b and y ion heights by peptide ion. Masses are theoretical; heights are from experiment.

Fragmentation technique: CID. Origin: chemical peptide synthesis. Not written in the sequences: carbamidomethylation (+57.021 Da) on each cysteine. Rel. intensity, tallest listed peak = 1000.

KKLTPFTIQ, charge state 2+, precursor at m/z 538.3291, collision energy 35
<peaks>
257.1972 <60> b2
260.1605 <110> y2
358.2287 <30> b6²⁺
361.2082 <50> y3
370.2813 <100> b3
408.7525 <60> b7²⁺
465.2946 <450> b8²⁺
471.3289 <550> b4
474.2816 <90> y8²⁺
508.2766 <80> y4
568.3817 <30> b5
605.3293 <640> y5
706.3770 <200> y6
715.4501 <160> b6
816.4978 <250> b7
819.4611 <70> y7
929.5818 <1000> b8
947.5560 <90> y8
</peaks>

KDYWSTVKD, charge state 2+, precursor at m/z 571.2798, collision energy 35
<peaks>
244.1292 <96> b2
262.1397 <301> y2
297.1396 <14> b4²⁺
340.6556 <27> b5²⁺
361.2082 <96> y3
368.1872 <27> y6²⁺
391.1794 <68> b6²⁺
407.1925 <164> b3
440.7136 <123> b7²⁺
449.7189 <68> y7²⁺
462.2558 <137> y4
504.7611 <767> b8²⁺
507.2324 <82> y8²⁺
549.2878 <438> y5
593.2719 <123> b4
680.3038 <178> b5
735.3672 <247> y6
781.3515 <178> b6
880.4199 <1000> b7
898.4305 <315> y7
1008.5149 <68> b8
1013.4575 <630> y8
</peaks>

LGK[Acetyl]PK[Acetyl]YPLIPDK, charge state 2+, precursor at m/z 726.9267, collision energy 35
<peaks>
262.1397 <40> y2
341.2183 <410> b3
341.7103 <30> y6²⁺
359.1925 <550> y3
472.2766 <60> y4
556.8212 <160> y9²⁺
608.3766 <50> b5
641.8739 <250> y10²⁺
670.3846 <30> y11²⁺
682.4134 <180> y6
771.4399 <160> b6
845.4767 <70> y7
981.5768 <70> b8
1015.5823 <20> y8
1094.6609 <940> b9
1112.6350 <1000> y9
1306.7406 <20> b11
</peaks>